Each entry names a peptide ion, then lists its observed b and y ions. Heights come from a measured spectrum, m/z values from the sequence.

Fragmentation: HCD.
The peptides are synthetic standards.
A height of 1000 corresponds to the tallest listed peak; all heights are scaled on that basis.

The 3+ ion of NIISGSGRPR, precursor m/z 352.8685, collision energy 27
175.119 10 <y1>
228.134 50 <b2>
272.172 30 <y2>
286.667 10 <y5^2>
315.178 100 <y6^2>
358.694 580 <y7^2>
415.236 1000 <y8^2>
471.778 50 <y9^2>
629.348 30 <y6>
716.380 60 <y7>

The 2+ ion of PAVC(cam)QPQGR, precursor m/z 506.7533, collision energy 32
169.097 1000 <b2>
175.119 100 <y1>
232.140 70 <y2>
268.166 290 <b3>
360.199 30 <y3>
373.174 70 <y6^2>
422.708 60 <y7^2>
428.196 100 <b4>
457.252 670 <y4>
556.255 80 <b5>
585.310 300 <y5>
745.341 890 <y6>
844.409 840 <y7>
915.447 510 <y8>

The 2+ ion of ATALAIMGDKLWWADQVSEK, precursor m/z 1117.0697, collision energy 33
147.113 190 <y1>
173.092 40 <b2>
244.129 220 <b3>
276.155 60 <y2>
357.213 480 <b4>
363.187 590 <y3>
428.250 1000 <b5>
462.256 210 <y4>
541.334 290 <b6>
590.314 280 <y5>
672.375 30 <b7>
705.341 280 <y6>
729.396 120 <b8>
776.378 400 <y7>
781.386 50 <y13^2>
844.423 70 <b9>
846.906 60 <y14^2>
938.967 60 <y16^2>
962.458 460 <y8>
1031.027 60 <y18^2>
1085.602 390 <b11>
1148.537 370 <y9>
1261.621 190 <y10>
1271.682 160 <b12>
1389.716 140 <y11>
1504.743 60 <y12>
1561.765 220 <y13>
1692.805 160 <y14>

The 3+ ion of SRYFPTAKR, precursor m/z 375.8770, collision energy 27
175.119 200 <y1>
187.629 50 <y3^2>
244.140 140 <b2>
277.640 20 <b4^2>
286.679 230 <y5^2>
303.214 140 <y2>
326.166 60 <b5^2>
360.214 20 <y6^2>
374.251 550 <y3>
376.690 20 <b6^2>
407.204 430 <b3>
475.299 590 <y4>
554.272 1000 <b4>
572.352 420 <y5>
752.373 30 <b6>

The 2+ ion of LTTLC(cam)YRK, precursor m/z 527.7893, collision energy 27
147.113 30 <y1>
215.139 320 <b2>
303.214 30 <y2>
313.658 30 <y4^2>
316.187 50 <b3>
370.200 60 <y5^2>
420.723 730 <y6^2>
454.737 20 <b7^2>
466.277 130 <y3>
471.247 610 <y7^2>
626.308 540 <y4>
739.392 350 <y5>
840.440 1000 <y6>
908.466 50 <b7>
941.487 240 <y7>

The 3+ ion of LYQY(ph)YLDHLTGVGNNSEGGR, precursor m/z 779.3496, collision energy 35
175.119 160 <y1>
277.155 190 <b2>
289.162 280 <y3>
405.213 30 <b3>
418.204 50 <y4>
505.237 220 <y5>
588.742 50 <b8^2>
619.279 200 <y6>
648.243 60 <b4>
649.316 130 <y13^2>
706.829 50 <y14^2>
733.322 140 <y7>
790.344 850 <y8>
844.903 80 <y16^2>
889.412 190 <y9>
946.434 720 <y10>
966.418 140 <y17^2>
1030.447 140 <y18^2>
1047.481 1000 <y11>
1160.565 390 <y12>
1297.624 170 <y13>
1412.651 90 <y14>

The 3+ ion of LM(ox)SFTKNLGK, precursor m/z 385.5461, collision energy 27
147.113 130 <y1>
159.113 20 <y3^2>
204.134 250 <y2>
216.134 10 <y4^2>
261.127 100 <b2>
280.182 30 <y5^2>
317.218 130 <y3>
330.706 90 <y6^2>
348.159 50 <b3>
404.240 160 <y7^2>
419.710 10 <b7^2>
431.261 300 <y4>
447.756 760 <y8^2>
495.227 20 <b4>
521.273 1000 <y9^2>
559.356 140 <y5>
596.275 20 <b5>
660.404 320 <y6>
807.472 90 <y7>
838.413 40 <b7>
894.504 50 <y8>

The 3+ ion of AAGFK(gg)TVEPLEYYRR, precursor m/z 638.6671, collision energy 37
143.081 120 <b2>
175.119 230 <y1>
200.103 130 <b3>
329.177 70 <y4^2>
331.220 20 <y2>
498.767 500 <y7^2>
563.288 140 <y8^2>
589.309 40 <b5>
612.822 300 <y9^2>
657.347 80 <y4>
663.346 1000 <y10^2>
690.357 20 <b6>
784.415 350 <y11^2>
786.389 60 <y5>
857.949 60 <y12^2>
886.460 140 <y13^2>
899.473 20 <y6>
921.979 30 <y14^2>
996.526 150 <y7>
1125.569 40 <y8>

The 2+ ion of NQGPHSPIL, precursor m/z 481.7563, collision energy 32
132.102 1000 <y1>
243.109 590 <b2>
245.186 100 <y2>
267.625 20 <b5^2>
300.130 90 <b3>
311.141 160 <b6^2>
342.239 170 <y3>
359.667 60 <b7^2>
360.706 20 <y7^2>
429.271 100 <y4>
534.242 140 <b5>
566.330 110 <y5>
621.274 450 <b6>
663.382 60 <y6>
718.327 220 <b7>
720.404 380 <y7>
831.411 550 <b8>
848.462 20 <y8>